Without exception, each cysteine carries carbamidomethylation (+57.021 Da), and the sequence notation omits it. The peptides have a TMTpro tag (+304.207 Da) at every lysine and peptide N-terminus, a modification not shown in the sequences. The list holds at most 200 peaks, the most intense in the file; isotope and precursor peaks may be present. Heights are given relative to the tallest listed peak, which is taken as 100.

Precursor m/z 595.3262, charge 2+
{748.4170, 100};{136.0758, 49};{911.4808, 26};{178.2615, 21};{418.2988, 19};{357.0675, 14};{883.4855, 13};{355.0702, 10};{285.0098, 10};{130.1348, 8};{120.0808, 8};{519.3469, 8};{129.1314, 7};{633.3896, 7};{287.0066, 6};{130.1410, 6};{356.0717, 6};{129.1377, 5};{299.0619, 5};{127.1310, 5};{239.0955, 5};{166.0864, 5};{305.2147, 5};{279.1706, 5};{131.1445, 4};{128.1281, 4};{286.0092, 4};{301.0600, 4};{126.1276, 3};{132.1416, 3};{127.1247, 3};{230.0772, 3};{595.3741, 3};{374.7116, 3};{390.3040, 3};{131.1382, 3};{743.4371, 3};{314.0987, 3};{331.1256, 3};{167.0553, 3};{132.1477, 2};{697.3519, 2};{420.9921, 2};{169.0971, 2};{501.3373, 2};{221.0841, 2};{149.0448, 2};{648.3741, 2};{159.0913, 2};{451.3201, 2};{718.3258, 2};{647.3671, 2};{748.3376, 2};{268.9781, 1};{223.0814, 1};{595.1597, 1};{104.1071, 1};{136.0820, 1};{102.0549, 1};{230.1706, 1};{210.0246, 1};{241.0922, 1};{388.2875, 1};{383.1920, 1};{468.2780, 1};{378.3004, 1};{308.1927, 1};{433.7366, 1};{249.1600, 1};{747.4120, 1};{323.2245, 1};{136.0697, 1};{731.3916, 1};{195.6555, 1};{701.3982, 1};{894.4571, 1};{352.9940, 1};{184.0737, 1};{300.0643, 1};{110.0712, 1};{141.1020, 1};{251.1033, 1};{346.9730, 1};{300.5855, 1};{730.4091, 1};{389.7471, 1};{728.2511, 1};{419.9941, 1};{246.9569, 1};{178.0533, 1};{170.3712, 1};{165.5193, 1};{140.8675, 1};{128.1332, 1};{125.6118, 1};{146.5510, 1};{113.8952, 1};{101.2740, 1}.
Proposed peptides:
1. ITNDYIF (prob. 99%)
Modified residues: only the fixed ones; Formula: C50[13C]7H85N9[15N]2O16; Precursor mass error: +2.3 ppm; Cleavages seen: 6 of 6; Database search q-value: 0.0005; Neutral mass: 1188.638 Da
Fragment matches: 120.0808 (imm F) | 126.1276 (reporter) | 127.1247 (reporter) | 127.1310 (reporter) | 128.1281 (reporter) | 128.1332 (reporter) | 129.1314 (reporter) | 129.1377 (reporter) | 130.1348 (reporter) | 130.1410 (reporter) | 131.1382 (reporter) | 131.1445 (reporter) | 132.1416 (reporter) | 132.1477 (reporter) | 136.0758 (imm Y) | 166.0864 (y1) | 230.0772 (ND internal) | 279.1706 (y2) | 305.2147 (intact tag) | 331.1256 (TND internal) | 390.3040 (a1) | 418.2988 (b1) | 501.3373 (b2-18) | 519.3469 (b2) | 633.3896 (b3) | 730.4091 (b4-18) | 731.3916 (b4-17) | 748.4170 (b4) | 883.4855 (a5) | 894.4571 (b5-17) | 911.4808 (b5)

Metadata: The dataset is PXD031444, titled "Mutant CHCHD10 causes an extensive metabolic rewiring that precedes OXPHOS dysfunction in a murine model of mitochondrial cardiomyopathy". The material is from Mus musculus. Conditions of this sample: material: heart. Protease: trypsin. Acquisition details: instrument Orbitrap Fusion Lumos, fragmentation HCD.